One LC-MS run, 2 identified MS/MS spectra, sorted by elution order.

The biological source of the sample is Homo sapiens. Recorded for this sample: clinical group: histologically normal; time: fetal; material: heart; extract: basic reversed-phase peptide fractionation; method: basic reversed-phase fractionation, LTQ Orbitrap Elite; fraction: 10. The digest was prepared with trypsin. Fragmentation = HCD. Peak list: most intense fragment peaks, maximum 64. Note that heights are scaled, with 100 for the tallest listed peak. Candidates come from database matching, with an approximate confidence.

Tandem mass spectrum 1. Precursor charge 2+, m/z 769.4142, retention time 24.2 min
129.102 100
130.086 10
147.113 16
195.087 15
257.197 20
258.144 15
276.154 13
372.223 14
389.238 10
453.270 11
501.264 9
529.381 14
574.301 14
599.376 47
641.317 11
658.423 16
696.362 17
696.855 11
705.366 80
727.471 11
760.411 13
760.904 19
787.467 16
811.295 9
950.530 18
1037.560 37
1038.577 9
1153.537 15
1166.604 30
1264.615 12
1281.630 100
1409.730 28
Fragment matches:
* 129.102 = y1-H2O
* 130.086 = y1-NH3
* 147.113 = y1
* 257.197 = b2
* 372.223 = b3
* 501.264 = b4
* 529.381 = y4
* 641.317 = y10^2+
* 658.423 = y5
* 696.362 = b11^2+
* 696.855 = y11-NH3^2+
* 705.366 = y11^2+
* 760.411 = p-H2O^2+
* 760.904 = p-NH3^2+
* 787.467 = y6
* 950.530 = y7
* 1037.560 = y8
* 1166.604 = y9
* 1264.615 = y10-NH3
* 1281.630 = y10
* 1409.730 = y11
Candidates:
1) KKDESYEELLRK - 0.99

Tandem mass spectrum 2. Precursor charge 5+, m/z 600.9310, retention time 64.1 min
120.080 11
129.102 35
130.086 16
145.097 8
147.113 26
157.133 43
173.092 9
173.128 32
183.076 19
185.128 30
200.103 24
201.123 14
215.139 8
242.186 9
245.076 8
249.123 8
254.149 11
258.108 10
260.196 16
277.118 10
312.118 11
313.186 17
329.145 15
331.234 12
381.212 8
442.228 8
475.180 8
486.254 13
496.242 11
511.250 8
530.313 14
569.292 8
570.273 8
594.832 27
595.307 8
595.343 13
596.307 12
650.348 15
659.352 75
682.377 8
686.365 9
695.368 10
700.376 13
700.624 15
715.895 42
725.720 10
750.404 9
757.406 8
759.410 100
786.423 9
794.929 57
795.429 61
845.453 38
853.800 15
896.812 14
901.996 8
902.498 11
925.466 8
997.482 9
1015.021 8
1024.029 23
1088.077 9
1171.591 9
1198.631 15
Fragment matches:
* 129.102 = y1-H2O
* 130.086 = y1-NH3
* 145.097 = int. AT-CO
* 147.113 = y1
* 157.133 = a2
* 173.092 = int. AT
* 173.128 = int. TV-CO
* 185.128 = b2
* 200.103 = int. AQ
* 201.123 = int. TV
* 215.139 = int. LT
* 242.186 = y2-H2O
* 245.076 = int. DE
* 258.108 = int. QE
* 260.196 = y2
* 313.186 = b3
* 329.145 = int. AQE
* 331.234 = y3
* 442.228 = b4
* 486.254 = int. LKDE
* 496.242 = b5-NH3
* 530.313 = y9^2+
* 594.832 = y10^2+
* 596.307 = b6-H2O
* 650.348 = y11-H2O^2+
* 659.352 = y11^2+
* 695.368 = b7-H2O
* 715.895 = y12^2+
* 725.720 = y19^3+
* 750.404 = y13-H2O^2+
* 759.410 = y13^2+
* 794.929 = y14^2+
* 795.429 = y14^2+ iso1
* 845.453 = y15^2+
* 853.800 = y23^3+
* 896.812 = y24^3+
* 901.996 = y16^2+
* 902.498 = y16^2+ iso1
* 1015.021 = y18-H2O^2+
* 1024.029 = y18^2+
* 1088.077 = y19^2+
* 1198.631 = b11
Candidates:
1) IAQEATVLKDELTASLEEVRKESEALK - 0.99